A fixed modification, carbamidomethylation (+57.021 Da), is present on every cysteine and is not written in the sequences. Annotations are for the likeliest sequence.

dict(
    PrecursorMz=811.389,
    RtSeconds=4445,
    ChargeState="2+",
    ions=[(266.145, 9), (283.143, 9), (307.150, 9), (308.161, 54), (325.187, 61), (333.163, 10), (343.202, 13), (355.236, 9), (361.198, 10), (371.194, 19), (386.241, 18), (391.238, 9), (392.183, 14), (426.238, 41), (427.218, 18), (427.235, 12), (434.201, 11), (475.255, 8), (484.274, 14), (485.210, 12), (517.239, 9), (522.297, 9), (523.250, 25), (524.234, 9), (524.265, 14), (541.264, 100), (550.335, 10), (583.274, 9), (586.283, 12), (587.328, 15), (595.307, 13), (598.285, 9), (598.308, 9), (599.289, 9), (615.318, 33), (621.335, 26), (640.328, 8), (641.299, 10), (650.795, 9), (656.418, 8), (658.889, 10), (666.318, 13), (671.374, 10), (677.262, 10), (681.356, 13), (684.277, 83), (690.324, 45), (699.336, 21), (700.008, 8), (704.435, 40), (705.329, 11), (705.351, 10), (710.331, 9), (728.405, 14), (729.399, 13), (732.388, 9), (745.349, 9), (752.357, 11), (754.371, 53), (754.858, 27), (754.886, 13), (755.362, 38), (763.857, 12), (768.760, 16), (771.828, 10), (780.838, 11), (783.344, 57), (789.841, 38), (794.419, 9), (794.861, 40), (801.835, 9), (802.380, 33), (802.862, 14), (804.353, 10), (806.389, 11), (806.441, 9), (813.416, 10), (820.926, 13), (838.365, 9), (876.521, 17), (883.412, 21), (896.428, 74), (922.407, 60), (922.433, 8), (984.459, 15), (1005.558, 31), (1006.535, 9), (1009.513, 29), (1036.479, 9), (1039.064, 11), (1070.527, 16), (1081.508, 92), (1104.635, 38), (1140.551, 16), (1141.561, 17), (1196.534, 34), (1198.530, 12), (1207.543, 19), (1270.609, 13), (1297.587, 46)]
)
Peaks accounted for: 391.238 (y3+ +MLK), 621.335 (y5+ +TE), 752.357 (y6+ +M), 883.412 (y7+ +M), 984.459 (y8+ +T), 1081.508 (y9+ +P), 1196.534 (y10+ +D), 1297.587 (y11+ +T), 754.371 (y13++ +PI), 325.187 (b3+ +NPI), 426.238 (b4+ +T), 541.264 (b5+ +D), 745.349 (y13-H2O++), 308.161 (b3-NH3+), 523.250 (b5-H2O+), 524.234 (b5-NH3+), 802.380 (parent-H2O++), 802.862 (parent-NH3++), 427.218 (int. PITD)
Proposed sequence: NPITDPTMMTEMLK
How sure: 99%
Calculated monoisotopic mass: 1620.7561 Da
Bond coverage: 9 of 13
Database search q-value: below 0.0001
Order not fixed by the main ion series: P2-I3, T10-E11, M12-K14

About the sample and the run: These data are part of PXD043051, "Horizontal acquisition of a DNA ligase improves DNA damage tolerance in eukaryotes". Species: Adineta vaga. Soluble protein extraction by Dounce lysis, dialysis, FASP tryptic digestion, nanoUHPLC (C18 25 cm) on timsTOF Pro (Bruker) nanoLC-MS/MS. Experimental condition: material: whole animal soluble protein extract. Digestion enzyme: trypsin. Spectra from timsTOF Pro.